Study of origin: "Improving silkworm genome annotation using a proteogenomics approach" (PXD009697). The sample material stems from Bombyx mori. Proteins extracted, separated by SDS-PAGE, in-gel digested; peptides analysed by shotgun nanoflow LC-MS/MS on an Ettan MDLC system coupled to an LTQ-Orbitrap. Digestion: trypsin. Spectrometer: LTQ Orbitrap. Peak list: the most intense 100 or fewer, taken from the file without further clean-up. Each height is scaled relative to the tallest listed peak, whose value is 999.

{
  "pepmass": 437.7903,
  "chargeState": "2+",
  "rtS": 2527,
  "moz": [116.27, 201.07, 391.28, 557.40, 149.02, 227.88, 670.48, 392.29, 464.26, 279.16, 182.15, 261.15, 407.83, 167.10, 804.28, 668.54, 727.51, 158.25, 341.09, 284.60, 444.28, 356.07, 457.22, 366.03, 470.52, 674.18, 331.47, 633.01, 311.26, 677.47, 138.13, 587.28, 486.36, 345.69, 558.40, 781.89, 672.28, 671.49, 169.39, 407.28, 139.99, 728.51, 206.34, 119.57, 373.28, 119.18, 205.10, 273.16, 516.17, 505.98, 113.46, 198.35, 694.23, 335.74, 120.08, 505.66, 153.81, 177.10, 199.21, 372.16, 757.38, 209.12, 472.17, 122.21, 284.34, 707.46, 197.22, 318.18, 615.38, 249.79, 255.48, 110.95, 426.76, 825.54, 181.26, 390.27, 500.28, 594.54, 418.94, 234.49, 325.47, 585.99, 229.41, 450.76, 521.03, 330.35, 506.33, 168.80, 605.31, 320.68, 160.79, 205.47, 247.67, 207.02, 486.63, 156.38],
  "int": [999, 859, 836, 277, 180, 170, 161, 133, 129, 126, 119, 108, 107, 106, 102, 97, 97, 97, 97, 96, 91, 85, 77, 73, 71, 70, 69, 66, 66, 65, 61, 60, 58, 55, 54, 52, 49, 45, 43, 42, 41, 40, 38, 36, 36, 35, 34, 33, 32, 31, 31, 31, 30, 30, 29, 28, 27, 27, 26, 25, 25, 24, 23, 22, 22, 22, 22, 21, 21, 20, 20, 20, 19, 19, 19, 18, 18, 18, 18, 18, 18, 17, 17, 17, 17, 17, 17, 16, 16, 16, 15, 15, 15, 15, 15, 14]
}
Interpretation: FGIAILLK (confidence 90%)
Chemical formula: C44H75N9O9
Calculated monoisotopic mass: 873.5688 Da
Intensity explained: 12%
Backbone bonds with an ion: 6 of 7
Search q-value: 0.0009
Protein's organism: Bombyx mori
Neutral mass: 873.566 Da
Stretches of unproven order: L7-K8
Identified fragments:
y(3)	373.28
y(4)	486.36
y(5)	557.40
y(6)	670.48
y(6) 2+	335.74
y(7)	727.51
b(2)	205.10
b(3)	318.18
b(6)	615.38
a(2)	177.10
imm. F	120.08
y(5) isotope	558.40
y(6) isotope	671.49
y(7) isotope	728.51